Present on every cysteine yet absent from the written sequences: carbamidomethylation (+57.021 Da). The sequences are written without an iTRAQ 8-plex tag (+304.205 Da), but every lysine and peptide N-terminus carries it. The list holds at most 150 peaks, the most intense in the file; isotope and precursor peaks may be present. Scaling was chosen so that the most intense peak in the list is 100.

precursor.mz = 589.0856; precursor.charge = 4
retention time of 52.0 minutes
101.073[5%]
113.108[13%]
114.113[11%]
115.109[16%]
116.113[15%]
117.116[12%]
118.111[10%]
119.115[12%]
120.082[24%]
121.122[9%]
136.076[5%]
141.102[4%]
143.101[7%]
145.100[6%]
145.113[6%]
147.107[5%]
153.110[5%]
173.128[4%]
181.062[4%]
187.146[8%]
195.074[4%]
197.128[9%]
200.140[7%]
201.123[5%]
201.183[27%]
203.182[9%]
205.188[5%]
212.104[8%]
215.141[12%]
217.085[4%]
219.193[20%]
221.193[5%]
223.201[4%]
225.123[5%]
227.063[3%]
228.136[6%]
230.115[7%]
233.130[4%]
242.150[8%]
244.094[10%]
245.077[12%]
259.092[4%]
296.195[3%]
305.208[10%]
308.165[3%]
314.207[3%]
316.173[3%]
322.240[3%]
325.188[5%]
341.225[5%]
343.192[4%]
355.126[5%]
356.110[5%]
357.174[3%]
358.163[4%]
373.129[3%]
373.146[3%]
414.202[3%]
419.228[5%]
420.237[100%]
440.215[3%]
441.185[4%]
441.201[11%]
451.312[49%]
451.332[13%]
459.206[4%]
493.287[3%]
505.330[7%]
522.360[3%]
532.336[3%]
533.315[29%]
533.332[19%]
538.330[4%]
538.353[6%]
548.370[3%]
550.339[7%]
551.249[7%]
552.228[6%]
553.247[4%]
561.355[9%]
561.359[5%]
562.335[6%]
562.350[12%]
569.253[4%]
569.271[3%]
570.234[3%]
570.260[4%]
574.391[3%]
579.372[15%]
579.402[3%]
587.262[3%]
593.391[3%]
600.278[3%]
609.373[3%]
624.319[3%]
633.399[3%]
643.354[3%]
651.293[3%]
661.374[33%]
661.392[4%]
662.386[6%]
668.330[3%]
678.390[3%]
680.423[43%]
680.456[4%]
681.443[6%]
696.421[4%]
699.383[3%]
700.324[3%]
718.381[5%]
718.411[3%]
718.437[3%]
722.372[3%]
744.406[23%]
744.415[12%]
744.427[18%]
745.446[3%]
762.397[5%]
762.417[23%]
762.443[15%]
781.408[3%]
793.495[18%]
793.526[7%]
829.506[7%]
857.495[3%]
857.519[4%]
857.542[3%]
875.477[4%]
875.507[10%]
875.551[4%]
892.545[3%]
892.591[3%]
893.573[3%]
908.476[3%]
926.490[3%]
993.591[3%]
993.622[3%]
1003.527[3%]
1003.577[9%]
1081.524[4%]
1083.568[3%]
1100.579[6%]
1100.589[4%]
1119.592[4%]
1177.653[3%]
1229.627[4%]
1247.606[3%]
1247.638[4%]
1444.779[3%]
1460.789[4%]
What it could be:
- DIQTLQDELTVITQK (99%)
Modifications: only the fixed ones; Formula: C89[13C]14H177N25[15N]2O34; Share of listed intensity explained: 46%; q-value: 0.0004; Protein match: Proton pump-interactor (Ahy_A08g040268, A0A445BYS0); Species: Arachis hypogaea; Measured neutral mass: 2352.313 Da; Residues the ladder does not order: D7-E8, T10-V11
Peak assignments: 451.312 = y1, 579.372 = y2, 680.423 = y3, 793.495 = y4, 993.622 = y6, 420.237 = b1, 533.332 = b2, 661.374 = b3, 762.417 = b4, 875.507 = b5, 1003.577 = b6, 1247.638 = b8, 561.359 = y2-H2O, 562.350 = y2-NH3, 875.551 = y5-NH3, 609.373 = y8-H2O 2+, 1460.789 = y10-H2O, 643.354 = b3-H2O, 744.415 = b4-H2O, 857.495 = b5-H2O, 1100.589 = b7-H2O, 1229.627 = b8-H2O, 505.330 = a2, 633.399 = a3, 173.128 = int. TV-CO, 201.123 = int. TV, 227.063 = int. DE-H2O, 245.077 = int. DE, 296.195 = int. LTV-H2O, 314.207 = int. LTV, 343.192 = int. IQT, 357.174 = int. LQD, 459.206 = int. DELT, 305.208 = intact tag, 113.108 = tag reporter, 114.113 = tag reporter, 115.109 = tag reporter, 116.113 = tag reporter, 117.116 = tag reporter, 118.111 = tag reporter, 119.115 = tag reporter, 121.122 = tag reporter

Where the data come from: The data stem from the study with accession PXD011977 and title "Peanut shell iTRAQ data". The sample originates from Arachis hypogaea. Conditions of this sample: run type: fraction series; material: shell; extract: high-pH reversed-phase peptide fraction; itraq channels: mixed treatment conditions. Proteins were subjected to digestion with trypsin. Instrument used: TripleTOF 5600.